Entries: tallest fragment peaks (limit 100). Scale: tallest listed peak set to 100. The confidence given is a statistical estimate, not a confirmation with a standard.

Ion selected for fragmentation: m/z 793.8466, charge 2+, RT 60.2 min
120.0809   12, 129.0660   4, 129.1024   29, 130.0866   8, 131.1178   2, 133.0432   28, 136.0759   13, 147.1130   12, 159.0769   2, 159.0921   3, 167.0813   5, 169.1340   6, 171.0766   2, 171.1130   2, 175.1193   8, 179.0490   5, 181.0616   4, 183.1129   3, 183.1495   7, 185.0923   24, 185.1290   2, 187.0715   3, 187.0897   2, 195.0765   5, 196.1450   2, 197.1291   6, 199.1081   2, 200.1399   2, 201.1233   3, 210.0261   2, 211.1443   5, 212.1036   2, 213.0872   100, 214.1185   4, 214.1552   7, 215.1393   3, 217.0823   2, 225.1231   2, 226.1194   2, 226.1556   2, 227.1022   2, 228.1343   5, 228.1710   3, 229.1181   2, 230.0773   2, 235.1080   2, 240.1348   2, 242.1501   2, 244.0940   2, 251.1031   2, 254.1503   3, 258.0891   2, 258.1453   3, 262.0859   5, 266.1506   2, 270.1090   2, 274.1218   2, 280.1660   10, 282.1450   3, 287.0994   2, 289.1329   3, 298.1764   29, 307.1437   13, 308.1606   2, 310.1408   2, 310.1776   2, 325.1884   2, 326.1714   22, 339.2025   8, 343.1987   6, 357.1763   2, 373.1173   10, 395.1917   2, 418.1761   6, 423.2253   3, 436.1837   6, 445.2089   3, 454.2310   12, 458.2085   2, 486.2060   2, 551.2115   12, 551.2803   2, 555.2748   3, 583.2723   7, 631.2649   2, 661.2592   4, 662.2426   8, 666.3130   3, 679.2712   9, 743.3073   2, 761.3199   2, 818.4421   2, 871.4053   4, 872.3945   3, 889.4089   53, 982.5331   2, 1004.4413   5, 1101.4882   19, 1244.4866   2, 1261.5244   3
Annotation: 147.1130 y_1 | 307.1437 y_2 | 436.1837 y_3 | 551.2115 y_4 | 679.2712 y_5 | 889.4089 y_7 | 445.2089 y_7++ | 1004.4413 y_8 | 1101.4882 y_9 | 1261.5244 y_10 | 631.2649 y_10++ | 213.0872 b_2 | 326.1714 b_3 | 486.2060 b_4 | 129.1024 y_1-H2O | 130.0866 y_1-NH3 | 289.1329 y_2-H2O | 418.1761 y_3-H2O | 661.2592 y_5-H2O | 662.2426 y_5-NH3 | 871.4053 y_7-H2O | 1244.4866 y_10-NH3 | 195.0765 b_2-H2O | 308.1606 b_3-H2O | 185.0923 a_2 | 298.1764 a_3 | 458.2085 a_4 | 171.1130 internal-GI | 183.1495 internal-PL-CO | 211.1443 internal-PL | 214.1552 internal-LQ-CO | 242.1501 internal-LQ | 244.0940 internal-QD | 258.0891 internal-C(cam)P | 274.1218 internal-IC(cam) | 310.1408 internal-PDP | 339.2025 internal-PLQ | 357.1763 internal-LQD | 373.1173 internal-C(cam)PD | 423.2253 internal-PDPL | 454.2310 internal-DPLQ | 551.2803 internal-PDPLQ | 583.2723 internal-PLQDE | 666.3130 internal-PDPLQD | 743.3073 internal-PLQDEC(cam) | 133.0432 imm C(cam)
Candidates, best first:
1. (+26)-EGIC(cam)PDPLQDEC(cam)K: high, 90%
Calculated monoisotopic mass: 1585.6752 Da | Mass error: +2.1 ppm | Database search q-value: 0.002 | Precursor neutral mass: 1585.679 Da

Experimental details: The protease here was trypsin. MS instrument: Q Exactive | fragmentation: HCD.